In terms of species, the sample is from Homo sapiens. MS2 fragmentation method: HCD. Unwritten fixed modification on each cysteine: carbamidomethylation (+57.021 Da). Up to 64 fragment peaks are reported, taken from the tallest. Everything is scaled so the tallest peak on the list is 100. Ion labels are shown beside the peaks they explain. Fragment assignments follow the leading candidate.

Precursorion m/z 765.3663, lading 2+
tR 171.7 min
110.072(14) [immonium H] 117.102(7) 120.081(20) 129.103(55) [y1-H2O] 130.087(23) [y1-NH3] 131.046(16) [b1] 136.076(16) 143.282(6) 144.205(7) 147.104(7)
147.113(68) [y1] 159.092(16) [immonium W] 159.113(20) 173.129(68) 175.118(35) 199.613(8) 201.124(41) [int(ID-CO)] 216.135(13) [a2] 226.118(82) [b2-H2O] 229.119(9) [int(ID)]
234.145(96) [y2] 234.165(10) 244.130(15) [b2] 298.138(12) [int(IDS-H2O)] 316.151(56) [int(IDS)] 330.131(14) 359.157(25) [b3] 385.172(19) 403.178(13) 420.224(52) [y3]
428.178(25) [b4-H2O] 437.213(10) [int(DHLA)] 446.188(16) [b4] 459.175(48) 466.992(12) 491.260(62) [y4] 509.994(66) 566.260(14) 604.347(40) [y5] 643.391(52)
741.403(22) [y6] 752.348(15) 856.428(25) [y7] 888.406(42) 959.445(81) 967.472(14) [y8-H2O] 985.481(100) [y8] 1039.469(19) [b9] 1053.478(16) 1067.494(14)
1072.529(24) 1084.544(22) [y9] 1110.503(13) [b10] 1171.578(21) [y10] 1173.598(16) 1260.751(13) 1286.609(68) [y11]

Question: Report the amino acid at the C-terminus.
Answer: Lysine, i.e. K.

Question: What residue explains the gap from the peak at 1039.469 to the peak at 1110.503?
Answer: gap=71.034; residue=alanine (A); residue mass=71.037

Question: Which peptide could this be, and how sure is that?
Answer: {"[+43.0058]-SIDSVEDHLAWSK": "99%"}

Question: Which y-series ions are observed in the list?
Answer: y1, y2, y3, y4, y5, y6, y7, y8, y9, y10 and y11.

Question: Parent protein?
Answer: Peroxiredoxin-6 (PRDX6, P30041), residues 72 to 84.

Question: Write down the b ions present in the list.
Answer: b1, b2, b3, b4, b9 and b10.